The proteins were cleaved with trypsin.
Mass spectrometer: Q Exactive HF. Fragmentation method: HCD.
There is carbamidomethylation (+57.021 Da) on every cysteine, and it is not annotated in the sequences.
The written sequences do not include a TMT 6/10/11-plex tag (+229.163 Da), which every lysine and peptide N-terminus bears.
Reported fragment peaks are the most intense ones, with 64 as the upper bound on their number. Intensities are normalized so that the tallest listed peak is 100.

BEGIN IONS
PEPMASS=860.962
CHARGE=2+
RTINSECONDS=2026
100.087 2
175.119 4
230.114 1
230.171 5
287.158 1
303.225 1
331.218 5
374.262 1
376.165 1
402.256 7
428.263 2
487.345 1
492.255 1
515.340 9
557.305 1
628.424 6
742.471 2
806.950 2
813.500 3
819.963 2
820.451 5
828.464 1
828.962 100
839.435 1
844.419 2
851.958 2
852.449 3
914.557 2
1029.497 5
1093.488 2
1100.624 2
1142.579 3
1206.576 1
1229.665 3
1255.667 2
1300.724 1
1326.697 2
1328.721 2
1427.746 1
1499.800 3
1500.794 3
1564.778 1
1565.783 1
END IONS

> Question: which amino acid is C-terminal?
R (arginine).

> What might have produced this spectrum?
TALINATGEEVAM[Oxidation]R (0.99)

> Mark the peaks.
  175.119 y1
  230.114 int(ATG)
  230.171 cleaved tag
  303.225 a1
  331.218 b1
  374.262 a2
  376.165 y3-NH3
  402.256 b2
  428.263 y4-CH4SO
  487.345 a3
  492.255 y4
  515.340 b3
  557.305 y5-CH4SO
  628.424 b4
  742.471 b5
  813.500 b6
  828.962 precursor-CH4SO++
  844.419 y8-CH4SO
  851.958 precursor-H2O++
  852.449 precursor-NH3++
  914.557 b7
  1029.497 y10-CH4SO
  1093.488 y10
  1100.624 b9
  1142.579 y11-CH4SO
  1206.576 y11
  1229.665 b10
  1255.667 y12-CH4SO
  1326.697 y13-CH4SO
  1328.721 b11

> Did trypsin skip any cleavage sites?
No missed sites.

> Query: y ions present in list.
y1, y4, y10 and y11.

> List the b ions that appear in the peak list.
b1, b2, b3, b4, b5, b6, b7, b9, b10 and b11.